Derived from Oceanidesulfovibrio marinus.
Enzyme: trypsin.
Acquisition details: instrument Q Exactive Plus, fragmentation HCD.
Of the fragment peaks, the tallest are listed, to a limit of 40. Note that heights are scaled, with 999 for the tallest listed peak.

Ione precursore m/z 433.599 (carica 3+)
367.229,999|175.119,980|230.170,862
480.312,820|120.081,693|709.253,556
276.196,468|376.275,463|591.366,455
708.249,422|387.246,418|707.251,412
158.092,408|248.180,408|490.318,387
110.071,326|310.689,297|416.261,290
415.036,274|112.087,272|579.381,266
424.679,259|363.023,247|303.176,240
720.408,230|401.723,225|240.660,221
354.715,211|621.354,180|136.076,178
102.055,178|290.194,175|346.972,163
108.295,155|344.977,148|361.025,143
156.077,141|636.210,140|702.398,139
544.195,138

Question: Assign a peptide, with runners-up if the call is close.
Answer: [TMT6plex]-HLVETNK[TMT6plex]
Chance of being right: 99%
Also possible: none in contention

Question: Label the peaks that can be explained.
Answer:
367.229 b1+
230.170 cleaved tag
480.312 b2+
376.275 y1+
591.366 y3+
490.318 y2+
110.071 imm. H
579.381 b3+
720.408 y4+
240.660 b2++
354.715 b4++
102.055 imm. E
290.194 b3++
702.398 y4-H2O+

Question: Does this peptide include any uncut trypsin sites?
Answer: The peptide contains none.

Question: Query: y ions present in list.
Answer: y1, y2, y3 and y4.

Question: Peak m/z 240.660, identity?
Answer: The ion b2++ gives the peak at m/z 240.660; it corresponds to the first 2 residues (HL), charge 2+.

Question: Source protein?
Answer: Hydroxylamine oxidoreductase (E8L03_19655, A0ABX6NL64), residues 408 to 414 (shared; other genes: 1).